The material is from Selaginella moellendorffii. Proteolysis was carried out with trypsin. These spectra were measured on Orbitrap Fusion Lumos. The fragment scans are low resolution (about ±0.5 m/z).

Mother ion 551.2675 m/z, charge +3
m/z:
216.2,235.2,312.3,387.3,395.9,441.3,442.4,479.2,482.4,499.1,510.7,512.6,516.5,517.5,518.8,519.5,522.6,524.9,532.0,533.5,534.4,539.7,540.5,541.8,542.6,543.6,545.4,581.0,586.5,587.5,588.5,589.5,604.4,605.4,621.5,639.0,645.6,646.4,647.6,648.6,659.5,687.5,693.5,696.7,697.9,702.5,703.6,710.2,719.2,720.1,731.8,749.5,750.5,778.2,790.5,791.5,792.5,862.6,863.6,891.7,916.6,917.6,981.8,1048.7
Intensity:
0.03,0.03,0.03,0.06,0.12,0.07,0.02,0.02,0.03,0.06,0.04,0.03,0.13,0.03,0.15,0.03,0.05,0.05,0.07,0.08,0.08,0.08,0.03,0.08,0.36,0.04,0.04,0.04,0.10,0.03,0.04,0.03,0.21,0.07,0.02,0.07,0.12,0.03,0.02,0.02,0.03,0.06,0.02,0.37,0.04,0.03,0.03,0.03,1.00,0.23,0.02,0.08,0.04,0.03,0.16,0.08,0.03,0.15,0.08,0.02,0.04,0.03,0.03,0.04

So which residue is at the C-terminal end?
R, arginine.

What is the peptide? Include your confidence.
1. SKFEEAGIWYEHR (confidence 99%)

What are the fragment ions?
- y2, 312.3
- y3, 441.3
- y4, 604.4
- y5, 790.5
- y5²⁺, 395.9
- y9²⁺, 581.0
- y10²⁺, 645.6
- y11²⁺, 719.2
- b2, 216.2
- b5, 621.5
- b7, 749.5
- b8, 862.6
- b9, 1048.7
- b9²⁺, 524.9
- y3 iso1, 442.4
- y4 iso1, 605.4
- b7 iso1, 750.5
- y5 iso1, 791.5
- b8 iso1, 863.6

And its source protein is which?
Isocitrate dehydrogenase [NADP] (SELMODRAFT_268459, D8SDL9), residues 238 to 250 (not unique: other genes encoding it, 3).

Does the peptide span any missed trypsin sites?
1 left uncut: after K2.

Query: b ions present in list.
b2, b5, b7, b8 and b9.

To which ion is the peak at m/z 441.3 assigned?
For m/z 441.3, the assignment is y3: the last 3 residues (EHR), charge 1+.